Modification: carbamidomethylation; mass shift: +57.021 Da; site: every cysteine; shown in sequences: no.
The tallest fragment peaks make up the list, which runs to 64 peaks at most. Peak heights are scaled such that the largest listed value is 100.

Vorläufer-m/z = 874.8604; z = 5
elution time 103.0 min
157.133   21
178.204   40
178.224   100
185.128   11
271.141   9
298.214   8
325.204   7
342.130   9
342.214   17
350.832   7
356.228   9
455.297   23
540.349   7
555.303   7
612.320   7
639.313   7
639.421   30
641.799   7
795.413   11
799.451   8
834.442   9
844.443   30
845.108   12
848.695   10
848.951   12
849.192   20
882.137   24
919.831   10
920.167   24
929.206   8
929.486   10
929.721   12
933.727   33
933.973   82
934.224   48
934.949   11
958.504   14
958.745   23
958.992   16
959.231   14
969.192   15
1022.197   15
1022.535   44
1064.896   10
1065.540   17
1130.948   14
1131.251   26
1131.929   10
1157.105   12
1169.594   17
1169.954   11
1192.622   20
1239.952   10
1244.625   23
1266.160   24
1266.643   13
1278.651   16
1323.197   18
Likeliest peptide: AILK(gg)VPEDPTQCFLLFANQTEKDIILREDLEELQAR
Assignment confidence: 90%
Could also be: none
Formula: C193H313N51O62S; Observed mass: 4369.266 Da; Residues the ladder does not order: A1-I2, P6-Q11, C12-F13, N18-D23, I24-R36
Peaks accounted for: 157.133 (a2) | 185.128 (b2) | 298.214 (b3) | 342.130 (internal PED) | 455.297 (internal LK(gg)V) | 540.349 (b4) | 639.421 (b5) | 795.413 (y20+++) | 799.451 (y13++) | 844.443 (y21+++) | 882.137 (y22+++) | 919.831 (y23+++) | 920.167 (y23+++ 13C) | 1022.197 (y25+++) | 1022.535 (y25+++ 13C) | 1157.105 (y19++) | 1192.622 (y20++) | 1244.625 (y31+++) | 1266.160 (y21++)

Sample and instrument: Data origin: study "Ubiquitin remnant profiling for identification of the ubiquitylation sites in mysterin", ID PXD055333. The biological material was derived from Homo sapiens. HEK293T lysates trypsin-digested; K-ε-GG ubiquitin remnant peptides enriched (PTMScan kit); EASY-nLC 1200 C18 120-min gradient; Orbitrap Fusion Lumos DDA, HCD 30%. Sample details: strain: HEK293T; material: cells; genotype: mysterin RING finger mutant (H4014N) overexpression; extract: K-ε-GG ubiquitin remnant peptide enrichment. Digestion enzyme: trypsin. For these measurements the instrument was Orbitrap Fusion Lumos and fragmentation was done by HCD.